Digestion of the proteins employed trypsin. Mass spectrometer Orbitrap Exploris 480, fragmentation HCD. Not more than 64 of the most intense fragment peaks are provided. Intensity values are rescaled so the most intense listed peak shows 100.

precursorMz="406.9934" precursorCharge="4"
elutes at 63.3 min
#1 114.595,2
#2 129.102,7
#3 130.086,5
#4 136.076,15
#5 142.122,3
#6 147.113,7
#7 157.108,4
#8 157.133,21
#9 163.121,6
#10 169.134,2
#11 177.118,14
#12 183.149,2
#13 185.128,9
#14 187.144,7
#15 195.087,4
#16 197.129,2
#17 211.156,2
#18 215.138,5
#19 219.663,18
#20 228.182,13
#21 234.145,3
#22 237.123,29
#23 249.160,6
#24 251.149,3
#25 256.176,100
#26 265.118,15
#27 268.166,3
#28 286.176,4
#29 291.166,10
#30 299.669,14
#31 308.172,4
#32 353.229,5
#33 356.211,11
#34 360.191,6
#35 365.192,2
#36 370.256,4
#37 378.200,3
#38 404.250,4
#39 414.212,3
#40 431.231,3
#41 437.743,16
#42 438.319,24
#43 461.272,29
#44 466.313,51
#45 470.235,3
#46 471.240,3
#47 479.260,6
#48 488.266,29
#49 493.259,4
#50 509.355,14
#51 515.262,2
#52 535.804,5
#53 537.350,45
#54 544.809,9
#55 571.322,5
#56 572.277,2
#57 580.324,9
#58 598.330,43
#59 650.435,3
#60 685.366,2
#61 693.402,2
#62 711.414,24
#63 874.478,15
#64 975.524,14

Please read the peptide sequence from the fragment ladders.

In neutral form, the 4+ precursor at m/z 406.9934 has a mass of 1623.944 Da.

The y series is read from the C-terminus and starts from water plus a proton (19.018):
y1 147.113: +128.095 = K
y2 234.145: +87.032 = S
y3 291.166: +57.021 = G
y4 404.250: +113.084 = L/I
y5 461.272: +57.022 = G
y6 598.330: +137.058 = H
y7 711.414: +113.084 = L/I
y8 874.478: +163.064 = Y
y9 975.524: +101.046 = T
Delta mass, final y ion to intact peptide (MH+): 649.43 = a gap that this step does not resolve

b ladder (N-terminus first), start = proton (1.007):
b2 256.176: +255.169 = maybe R + V; order not shown
b3 353.229: +97.053 = P
b4 466.313: +113.084 = L/I
b5 537.350: +71.037 = A
b6 650.435: +113.085 = L/I

That gives [gap 255.169]PLALTYLHGLGSK; these steps do not settle the rest. Read L as L or I.

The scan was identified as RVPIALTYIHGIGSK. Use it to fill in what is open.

The gap of 255.169 is RV, calculated 255.170.
Its calculated mass is 1623.946 Da, and the precursor gives 1623.944.

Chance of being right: 99%
Fragment matches: 256.176 -> b2 | 466.313 -> b4 | 537.350 -> b5 | 598.330 -> y6 | 237.123 -> int. TY-CO | 461.272 -> y5 | 488.266 -> y9++ | 711.414 -> y7 | 438.319 -> a4 | 157.133 -> int. IA-CO | 437.743 -> y8++ | 136.076 -> imm. Y | 265.118 -> int. TY | 874.478 -> y8 | 975.524 -> y9 | 509.355 -> a5 | 177.118 -> b3++ | 299.669 -> y6++ | 228.182 -> a2 | 356.211 -> y7++ | 291.166 -> y3 | 185.128 -> int. IA | 580.324 -> y11++ | 544.809 -> y10++ | 147.113 -> y1 | 187.144 -> int. LT-CO | 129.102 -> y1-H2O | 479.260 -> y9-H2O++ | 360.191 -> int. LTY-H2O | 571.322 -> y11-H2O++ | 215.138 -> int. LT | 353.229 -> b3 | 130.086 -> y1-NH3 | 535.804 -> y10-H2O++ | 308.172 -> int. IHG | 404.250 -> y4 | 286.176 -> int. ALT | 195.087 -> int. HG | 268.166 -> int. ALT-H2O | 234.145 -> y2 | 650.435 -> b6 | 378.200 -> int. LTY | 251.149 -> int. IH | 414.212 -> int. YIH | 197.129 -> int. VP | 365.192 -> int. HGIG | 515.262 -> int. TYIH | 693.402 -> y7-H2O | 169.134 -> int. VP-CO